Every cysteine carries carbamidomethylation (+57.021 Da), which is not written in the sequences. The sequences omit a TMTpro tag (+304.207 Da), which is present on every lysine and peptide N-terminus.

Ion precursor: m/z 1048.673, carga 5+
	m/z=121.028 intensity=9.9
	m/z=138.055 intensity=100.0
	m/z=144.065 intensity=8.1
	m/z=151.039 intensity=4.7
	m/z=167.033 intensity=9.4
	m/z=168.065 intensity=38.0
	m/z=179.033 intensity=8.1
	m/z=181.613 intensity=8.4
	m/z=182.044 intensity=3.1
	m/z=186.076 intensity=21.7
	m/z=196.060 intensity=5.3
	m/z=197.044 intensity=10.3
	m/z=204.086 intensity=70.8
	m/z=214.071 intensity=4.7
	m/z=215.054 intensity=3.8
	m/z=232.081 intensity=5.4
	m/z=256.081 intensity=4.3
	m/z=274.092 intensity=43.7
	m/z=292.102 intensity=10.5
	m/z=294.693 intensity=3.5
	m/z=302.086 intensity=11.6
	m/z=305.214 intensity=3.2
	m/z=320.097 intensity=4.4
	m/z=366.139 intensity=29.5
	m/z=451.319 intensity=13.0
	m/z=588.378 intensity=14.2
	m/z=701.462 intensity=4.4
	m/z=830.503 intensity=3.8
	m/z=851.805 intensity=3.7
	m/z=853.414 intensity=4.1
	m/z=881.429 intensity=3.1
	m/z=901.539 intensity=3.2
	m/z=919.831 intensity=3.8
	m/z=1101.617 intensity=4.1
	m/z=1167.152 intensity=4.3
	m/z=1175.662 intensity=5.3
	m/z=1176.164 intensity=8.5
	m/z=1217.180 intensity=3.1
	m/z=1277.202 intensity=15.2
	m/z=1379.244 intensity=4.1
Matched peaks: 451.319: y_1, 588.378: y_2, 294.693: y_2++, 701.462: y_3, 830.503: y_4, 901.539: y_5, 1101.617: y_7, 138.055: HexNAc fragment oxonium, 144.065: HexNAc fragment oxonium, 168.065: HexNAc-2H2O oxonium, 186.076: HexNAc-H2O oxonium, 204.086: HexNAc oxonium, 274.092: NeuAc-H2O oxonium, 292.102: NeuAc oxonium, 366.139: HexHexNAc oxonium, 851.805: Y1+++, 1175.662: Y0++, 1277.202: Y1++, 305.214: intact tag, 1176.164: Y0++ isotope
Rank 1: GLGFNLTELAEAEIHK, glycosylated (about 2887 Da of glycan, composition uncertain), taking the precursor as the M+2 isotope peak
Match confidence: high
Precursor neutral mass: 5238.329 Da

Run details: The sample material stems from Homo sapiens. Conditions of this sample: strain: RPE1; material: cells; tmt mix: wild type and Cdh1 mutant, barasertib and untreated. Peptides were produced with trypsin as the protease. Spectra were recorded on Orbitrap Eclipse using HCD fragmentation.